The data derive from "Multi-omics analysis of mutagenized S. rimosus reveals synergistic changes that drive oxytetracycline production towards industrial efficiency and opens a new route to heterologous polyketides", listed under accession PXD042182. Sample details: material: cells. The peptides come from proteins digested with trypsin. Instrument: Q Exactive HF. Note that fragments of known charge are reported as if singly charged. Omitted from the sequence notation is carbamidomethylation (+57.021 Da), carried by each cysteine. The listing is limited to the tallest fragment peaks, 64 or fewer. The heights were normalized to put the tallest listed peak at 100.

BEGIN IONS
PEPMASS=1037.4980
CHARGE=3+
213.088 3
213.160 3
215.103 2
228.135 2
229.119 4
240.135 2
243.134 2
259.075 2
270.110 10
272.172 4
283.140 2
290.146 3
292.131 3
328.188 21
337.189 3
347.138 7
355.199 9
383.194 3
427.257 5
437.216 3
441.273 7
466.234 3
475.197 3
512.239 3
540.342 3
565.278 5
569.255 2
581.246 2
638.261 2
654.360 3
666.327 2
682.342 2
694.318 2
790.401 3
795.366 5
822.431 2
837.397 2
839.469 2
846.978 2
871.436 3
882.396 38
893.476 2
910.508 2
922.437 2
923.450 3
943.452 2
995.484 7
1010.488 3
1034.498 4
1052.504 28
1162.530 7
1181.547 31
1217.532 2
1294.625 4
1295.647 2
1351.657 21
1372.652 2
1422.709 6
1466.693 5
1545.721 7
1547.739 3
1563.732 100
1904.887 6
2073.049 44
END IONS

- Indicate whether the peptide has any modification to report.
  Yes, it bears oxidation on M12.

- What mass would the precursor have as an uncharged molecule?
  Take the m/z, subtract 1.00728, multiply what remains by 3, and you get 3109.472 Da.

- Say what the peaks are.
  290.15 (y2 +DR); 437.22 (y3 +F); 565.28 (y4 +Q); 283.14 (y4²⁺); 694.32 (y5 +E); 795.37 (y6 +T); 882.40 (y7 +S); 995.48 (y8 +I); 1052.50 (y9 +G); 1181.55 (y10 +E); 1294.63 (y11 +I); 1351.66 (y12 +G); 1466.69 (y13 +D); 1563.73 (y14 +P); 229.12 (b2 +ID); 328.19 (b3 +V); 441.27 (b4 +L); 540.34 (b5 +V); 839.47 (b8 +NNA); 910.51 (b9 +A); 1547.74 (b14); 1034.50 (y9-H2O); 1545.72 (y14-H2O); 837.40 (y15-H2O²⁺); 822.43 (b8-NH3); 893.48 (b9-NH3); 213.09 (PD internal); 213.16 (VL internal); 215.10 (DV internal); 243.13 (IE internal); 270.11 (PDG internal); 292.13 (YQ internal); 347.14 (QM[Oxidation]A internal); 383.19 (PDGI internal); 427.26 (DVLV internal); 475.20 (QM[Oxidation]AQ internal); 512.24 (PDGIE internal); 569.26 (PDGIEG internal)

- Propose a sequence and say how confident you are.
  IDVLVNNAAYQM[Oxidation]AQPDGIEGISTEQFDR [0.99]

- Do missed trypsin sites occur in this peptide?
  There are none.

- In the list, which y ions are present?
  y2, y3, y4, y5, y6, y7, y8, y9, y10, y11, y12, y13 and y14.

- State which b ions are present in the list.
  b2, b3, b4, b5, b8, b9 and b14.